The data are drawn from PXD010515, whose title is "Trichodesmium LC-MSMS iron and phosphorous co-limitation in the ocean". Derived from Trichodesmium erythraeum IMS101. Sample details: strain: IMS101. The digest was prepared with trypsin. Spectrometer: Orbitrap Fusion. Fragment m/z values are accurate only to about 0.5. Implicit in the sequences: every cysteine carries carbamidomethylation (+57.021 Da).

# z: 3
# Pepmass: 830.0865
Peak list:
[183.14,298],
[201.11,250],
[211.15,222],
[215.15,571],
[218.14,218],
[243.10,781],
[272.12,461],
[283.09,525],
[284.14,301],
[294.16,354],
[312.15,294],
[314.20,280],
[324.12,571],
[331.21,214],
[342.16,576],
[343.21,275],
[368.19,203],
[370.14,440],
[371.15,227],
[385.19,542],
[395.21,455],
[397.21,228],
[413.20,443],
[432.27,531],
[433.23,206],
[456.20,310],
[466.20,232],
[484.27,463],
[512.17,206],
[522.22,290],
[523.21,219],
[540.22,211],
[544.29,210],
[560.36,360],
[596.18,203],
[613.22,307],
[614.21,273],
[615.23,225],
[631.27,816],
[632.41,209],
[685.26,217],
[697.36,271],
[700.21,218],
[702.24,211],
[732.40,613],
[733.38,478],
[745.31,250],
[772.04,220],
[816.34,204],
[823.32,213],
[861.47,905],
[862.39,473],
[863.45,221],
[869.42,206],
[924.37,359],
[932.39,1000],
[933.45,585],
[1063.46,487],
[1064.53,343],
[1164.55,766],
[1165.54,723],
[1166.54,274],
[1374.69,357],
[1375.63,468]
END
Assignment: ELVAAPANSCTPITMAETAQTLAK
Confidence: very high
Modified residues: only the fixed ones
Error: +1.1 ppm
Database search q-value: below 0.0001
Protein match: Probable cytosol aminopeptidase (pepA, Q11A96)
Position in protein: 188-211
Organism: Trichodesmium erythraeum
Precursor neutral mass: 2487.238 Da
Fragment ions: 201.11 y2-NH3, 215.15 a2, 218.14 y2, 243.10 b2, 314.20 a3 or y3-NH3, 324.12 b3-H2O, 331.21 y3, 342.16 b3, 395.21 b4-H2O, 413.20 b4, 432.27 y4, 433.23 y4 iso1, 466.20 b5-H2O, 484.27 b5, 560.36 y5, 631.27 y6, 632.41 y6 iso1, 732.40 y7, 861.47 y8, 862.39 y8 iso1, 932.39 y9, 933.45 y9 iso1, 1063.46 y10, 1064.53 y10 iso1, 1164.55 y11, 1374.69 y13